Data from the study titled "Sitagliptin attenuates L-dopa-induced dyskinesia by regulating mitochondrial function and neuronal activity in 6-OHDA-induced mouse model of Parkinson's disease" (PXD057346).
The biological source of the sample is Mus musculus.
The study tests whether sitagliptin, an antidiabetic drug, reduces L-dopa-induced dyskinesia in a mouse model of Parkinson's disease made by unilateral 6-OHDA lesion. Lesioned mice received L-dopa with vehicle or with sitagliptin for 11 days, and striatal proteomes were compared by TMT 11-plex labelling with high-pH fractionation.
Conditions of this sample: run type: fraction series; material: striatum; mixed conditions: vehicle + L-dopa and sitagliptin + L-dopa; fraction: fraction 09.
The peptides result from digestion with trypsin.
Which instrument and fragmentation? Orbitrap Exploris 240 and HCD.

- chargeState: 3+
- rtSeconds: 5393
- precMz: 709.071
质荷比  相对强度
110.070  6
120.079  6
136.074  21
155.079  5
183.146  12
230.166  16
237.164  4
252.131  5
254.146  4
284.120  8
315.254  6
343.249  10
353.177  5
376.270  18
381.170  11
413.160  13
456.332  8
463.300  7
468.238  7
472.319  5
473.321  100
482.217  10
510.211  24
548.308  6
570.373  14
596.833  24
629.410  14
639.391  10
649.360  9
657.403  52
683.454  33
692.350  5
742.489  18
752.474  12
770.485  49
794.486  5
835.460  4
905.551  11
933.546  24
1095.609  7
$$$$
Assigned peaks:
473.321	y2
657.403	b4
770.485	b5
683.454	y4
933.546	b6
510.211	internal PPGQ(deam)E
596.833	y9^2
136.074	Imm-Y
376.270	y1
742.489	a5
230.166	tag ion
570.373	b3
629.410	a4
413.160	internal PGQ(deam)E
752.474	b5-18
905.551	a6
381.170	internal PPGQ(deam)
343.249	b1
639.391	b4-18
284.120	internal PGQ(deam)
456.332	b2
1095.609	y8
548.308	y8^2
315.254	a1
155.079	internal PG
794.486	y5-18
252.131	internal PPG
237.164	y2^2
Match: (tmt)-LINSLYPPGQ(deam)EPIPK(tmt) - 0.95
Modified residues: a TMT 6/10/11-plex tag on the N-terminus, deamidation on Q10 and a TMT 6/10/11-plex tag on K15
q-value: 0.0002
Observed mass: 2124.191 Da
Order not fixed by the main ion series: P8-E11, P12-I13